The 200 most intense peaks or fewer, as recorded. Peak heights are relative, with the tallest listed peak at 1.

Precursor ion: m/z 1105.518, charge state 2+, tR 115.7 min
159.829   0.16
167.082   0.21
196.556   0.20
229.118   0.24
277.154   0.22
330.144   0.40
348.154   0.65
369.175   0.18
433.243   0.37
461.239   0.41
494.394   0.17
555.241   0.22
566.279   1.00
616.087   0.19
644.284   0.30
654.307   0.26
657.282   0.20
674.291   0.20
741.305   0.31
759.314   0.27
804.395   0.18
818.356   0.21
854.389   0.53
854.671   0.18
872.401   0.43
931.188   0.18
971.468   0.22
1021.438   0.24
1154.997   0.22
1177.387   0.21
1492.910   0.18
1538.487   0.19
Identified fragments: 566.279 y5, 229.118 b2, 759.314 b8, 872.401 b9, 971.468 b10, 369.175 b4-H2O, 555.241 b6-H2O, 741.305 b8-H2O, 854.389 b9-H2O, 330.144 int. PSY-H2O, 348.154 int. PSY, 461.239 int. PSYL
Sequence: EVASEGDALVAGGVC[Carbamidomethyl]QTPSYLS
Match probability: 60%
Observed mass: 2209.021 Da

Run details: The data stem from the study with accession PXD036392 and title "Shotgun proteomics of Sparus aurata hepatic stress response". Taxonomy: Sparus aurata. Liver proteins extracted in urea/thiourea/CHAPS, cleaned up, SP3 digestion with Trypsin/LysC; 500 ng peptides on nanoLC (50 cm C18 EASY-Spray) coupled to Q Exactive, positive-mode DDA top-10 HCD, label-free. Recorded for this sample: material: liver; trial: net handling; time: 45 days. Proteolysis was carried out with trypsin. For these measurements the instrument was Q Exactive.